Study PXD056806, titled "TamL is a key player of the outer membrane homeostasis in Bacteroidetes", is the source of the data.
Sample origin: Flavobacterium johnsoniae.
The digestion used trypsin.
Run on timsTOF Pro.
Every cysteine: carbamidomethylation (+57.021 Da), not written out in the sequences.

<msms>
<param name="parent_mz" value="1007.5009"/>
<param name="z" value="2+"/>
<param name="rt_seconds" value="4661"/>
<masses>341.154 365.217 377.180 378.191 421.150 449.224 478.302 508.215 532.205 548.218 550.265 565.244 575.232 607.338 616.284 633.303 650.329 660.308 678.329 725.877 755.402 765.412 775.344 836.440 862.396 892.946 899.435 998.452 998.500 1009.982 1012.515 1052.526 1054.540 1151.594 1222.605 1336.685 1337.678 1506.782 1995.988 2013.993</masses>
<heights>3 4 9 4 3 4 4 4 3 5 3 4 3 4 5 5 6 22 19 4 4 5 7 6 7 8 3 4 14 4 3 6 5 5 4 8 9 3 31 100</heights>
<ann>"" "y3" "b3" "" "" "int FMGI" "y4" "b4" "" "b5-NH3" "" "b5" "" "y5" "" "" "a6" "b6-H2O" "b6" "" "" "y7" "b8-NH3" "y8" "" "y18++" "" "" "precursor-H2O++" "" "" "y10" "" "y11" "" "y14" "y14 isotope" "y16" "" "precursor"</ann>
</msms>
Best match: QTFMGIGGAVTDASAEIFAK
Posterior probability: 0.99
Intensity explained: 73% | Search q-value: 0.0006 | Source protein: Glucosylceramidase (SAMN05444388_101372, A0A1M5GE51) | Position in protein: 81-100 | Species: Flavobacterium johnsoniae | Cleavage: one end was not made by the enzyme | Order not fixed by the main ion series: Q1-T2, G7-A9, T11-D12, S14-A15, F18-K20